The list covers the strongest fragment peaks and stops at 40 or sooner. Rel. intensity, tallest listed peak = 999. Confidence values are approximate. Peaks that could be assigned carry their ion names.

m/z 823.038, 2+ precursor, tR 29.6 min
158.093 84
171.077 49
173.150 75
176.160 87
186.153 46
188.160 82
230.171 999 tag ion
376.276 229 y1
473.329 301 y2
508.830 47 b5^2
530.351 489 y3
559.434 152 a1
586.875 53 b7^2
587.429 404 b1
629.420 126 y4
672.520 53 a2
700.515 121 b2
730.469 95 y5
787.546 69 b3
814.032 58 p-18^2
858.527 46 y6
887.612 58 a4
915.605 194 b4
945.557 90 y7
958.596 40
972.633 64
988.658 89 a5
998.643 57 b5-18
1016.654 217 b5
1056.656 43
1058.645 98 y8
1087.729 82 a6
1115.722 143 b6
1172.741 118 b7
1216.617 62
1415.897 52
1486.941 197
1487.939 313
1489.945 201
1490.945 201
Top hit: (tmt)-K(tmt)LSQTVGPK(tmt)
Reliability: 99%
Elemental formula: C66[13C]12H136N15[15N]3O19; Theoretical neutral mass: 1644.0543 Da; Matched intensity: 73%; Source protein: Nascent polypeptide-associated complex subunit alpha, muscle-specific form (Naca, P70670); Protein positions: 1435-1443; Organism: Mus musculus; Measured neutral mass: 1644.061 Da; Stretches of unproven order: none

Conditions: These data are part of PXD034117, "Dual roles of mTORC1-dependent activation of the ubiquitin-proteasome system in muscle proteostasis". Sample from Mus musculus. Sample conditions: material: skeletal muscle. The digest was prepared with trypsin. MS/MS acquired on Q Exactive HF.